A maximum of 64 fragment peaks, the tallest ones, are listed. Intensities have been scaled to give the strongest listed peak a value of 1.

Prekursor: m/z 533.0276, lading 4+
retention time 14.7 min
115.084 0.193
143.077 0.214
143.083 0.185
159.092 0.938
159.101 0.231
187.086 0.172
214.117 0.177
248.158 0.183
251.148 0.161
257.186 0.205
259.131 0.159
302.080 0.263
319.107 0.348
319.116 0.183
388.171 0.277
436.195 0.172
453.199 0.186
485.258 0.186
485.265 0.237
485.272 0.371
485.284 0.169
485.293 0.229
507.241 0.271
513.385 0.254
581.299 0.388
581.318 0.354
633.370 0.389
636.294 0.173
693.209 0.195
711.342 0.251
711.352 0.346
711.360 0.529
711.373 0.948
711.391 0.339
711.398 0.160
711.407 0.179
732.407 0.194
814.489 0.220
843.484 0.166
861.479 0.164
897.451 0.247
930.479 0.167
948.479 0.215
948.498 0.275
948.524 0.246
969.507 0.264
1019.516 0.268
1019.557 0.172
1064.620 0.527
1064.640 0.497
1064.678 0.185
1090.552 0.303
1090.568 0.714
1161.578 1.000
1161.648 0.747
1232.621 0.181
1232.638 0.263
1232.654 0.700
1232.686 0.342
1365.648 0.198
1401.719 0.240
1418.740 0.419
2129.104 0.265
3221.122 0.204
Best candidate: KNLEPEWAAAASEVKEQTK (confidence 0.99)
Molecular formula: C93H149N25O32 | Explained intensity: 33% | Backbone bonds with an ion: 10 of 18 | From protein: Protein disulfide-isomerase A6 (PDIA6, Q15084) | Protein positions: 194-212 | Organism: Homo sapiens | Neutral mass: 2128.081 Da | Residues whose order the peaks leave open: K1-E4, P5-E6, E13-V14, K15-Q17, T18-K19
Fragment matches: 248.16 [y2] | 633.37 [y5] | 861.48 [y7] | 948.50 [y8] | 1019.56 [y9] | 1090.57 [y10] | 581.32 [y11(2+)] | 1232.65 [y12] | 1418.74 [y13] | 485.27 [b4] | 711.37 [b6] | 897.45 [b7] | 930.48 [y8-H2O] | 1401.72 [y13-NH3] | 2129.10 [precursor] | 159.09 [immonium W]

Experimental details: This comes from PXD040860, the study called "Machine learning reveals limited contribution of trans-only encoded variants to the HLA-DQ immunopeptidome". Source species: Homo sapiens. Sample details: run type: fraction series; strain: IHW09090; material: HLA-homozygous B lymphoblastoid cells; medium: RPMI with 15% fetal bovine serum and sodium pyruvate; extract: HLA-DQ-bound peptides (SPVL3 antibody affinity eluate); fraction: RP-HPLC fraction 21. The samples were not digested with a protease. MS/MS acquired on TripleTOF 5600.